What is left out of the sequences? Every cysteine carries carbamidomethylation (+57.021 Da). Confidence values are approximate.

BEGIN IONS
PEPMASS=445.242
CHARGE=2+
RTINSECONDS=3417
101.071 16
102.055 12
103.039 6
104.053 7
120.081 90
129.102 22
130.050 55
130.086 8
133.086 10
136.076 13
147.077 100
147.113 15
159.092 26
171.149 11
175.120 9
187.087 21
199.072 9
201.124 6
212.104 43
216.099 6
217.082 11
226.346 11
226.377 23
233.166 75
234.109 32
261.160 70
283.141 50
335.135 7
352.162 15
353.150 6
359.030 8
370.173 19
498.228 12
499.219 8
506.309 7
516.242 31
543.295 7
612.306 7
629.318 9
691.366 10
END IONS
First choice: FLIPNASQ
Assignment confidence: high
Protein: 14-3-3 protein zeta/delta (YWHAZ, P63104)
Taxon: Homo sapiens
Peptide ends: one end was not made by the enzyme
Order not fixed by the main ion series: F1-L2, P4-A6
Peak annotations:
- y1, 147.077
- y2, 234.109
- y5, 516.242
- b2, 261.160
- y1-NH3, 130.050
- y2-H2O, 216.099
- y2-NH3, 217.082
- y5-H2O, 498.228
- y5-NH3, 499.219
- y6-NH3, 612.306
- a2, 233.166
- int PN, 212.104
- int PNA, 283.141
- int PNAS, 370.173
- imm. Q, 101.071
- imm. F, 120.081

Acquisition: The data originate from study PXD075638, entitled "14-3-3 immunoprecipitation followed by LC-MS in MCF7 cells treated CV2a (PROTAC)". Sample species: Homo sapiens. Conditions of this sample: strain: MCF7; material: cells; extract: pan-14-3-3 immunoprecipitation. Proteolytic enzyme: trypsin. The instrument in this experiment was Orbitrap Exploris 480; ions were fragmented by HCD.